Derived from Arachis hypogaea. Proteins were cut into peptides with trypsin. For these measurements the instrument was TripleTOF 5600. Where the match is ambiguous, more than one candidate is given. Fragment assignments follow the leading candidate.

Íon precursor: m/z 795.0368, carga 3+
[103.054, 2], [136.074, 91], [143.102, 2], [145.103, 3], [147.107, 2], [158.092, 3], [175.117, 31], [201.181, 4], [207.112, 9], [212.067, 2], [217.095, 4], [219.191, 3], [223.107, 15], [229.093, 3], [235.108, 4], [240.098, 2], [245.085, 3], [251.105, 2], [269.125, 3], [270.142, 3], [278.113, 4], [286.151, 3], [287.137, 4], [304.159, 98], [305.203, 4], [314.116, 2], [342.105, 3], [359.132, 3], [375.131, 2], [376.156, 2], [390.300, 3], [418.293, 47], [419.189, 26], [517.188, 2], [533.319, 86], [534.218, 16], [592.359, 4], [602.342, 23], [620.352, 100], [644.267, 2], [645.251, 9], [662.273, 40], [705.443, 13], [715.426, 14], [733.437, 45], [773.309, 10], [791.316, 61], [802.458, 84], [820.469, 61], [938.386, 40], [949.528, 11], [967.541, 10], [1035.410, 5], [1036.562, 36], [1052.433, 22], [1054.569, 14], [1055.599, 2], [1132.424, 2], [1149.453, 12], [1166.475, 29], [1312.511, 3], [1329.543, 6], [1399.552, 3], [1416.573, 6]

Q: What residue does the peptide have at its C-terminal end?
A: R (arginine).

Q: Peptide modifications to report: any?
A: Yes, it has an iTRAQ 8-plex tag on the N-terminus.

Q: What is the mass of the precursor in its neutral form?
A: 2382.089 Da, obtained as 3 × (m/z − 1.00728).

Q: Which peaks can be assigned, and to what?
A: 175.117 y1; 304.159 y2; 419.189 y3; 534.218 y4; 662.273 y5; 791.316 y6; 938.386 y7; 1052.433 y8; 1166.475 y9; 1329.543 y10; 1416.573 y11; 418.293 b1; 533.319 b2; 620.352 b3; 733.437 b4; 820.469 b5; 967.541 b6; 1054.569 b7; 158.092 y1-NH3; 286.151 y2-H2O; 287.137 y2-NH3; 517.188 y4-NH3; 644.267 y5-H2O; 645.251 y5-NH3; 773.309 y6-H2O; 1035.410 y8-NH3; 1149.453 y9-NH3; 1312.511 y10-NH3; 1399.552 y11-NH3; 602.342 b3-H2O; 715.426 b4-H2O; 802.458 b5-H2O; 949.528 b6-H2O; 1036.562 b7-H2O; 390.300 a1; 592.359 a3; 705.443 a4; 207.112 internal SF-CO; 217.095 internal SF-H2O; 223.107 internal SY-CO; 229.093 internal NN; 235.108 internal SF; 251.105 internal SY; 278.113 internal YN; 136.074 immonium Y

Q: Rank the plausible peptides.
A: [+304.2054]-LDSLSFSYNNFEQDDER [0.99]

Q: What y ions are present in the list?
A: y1, y2, y3, y4, y5, y6, y7, y8, y9, y10 and y11.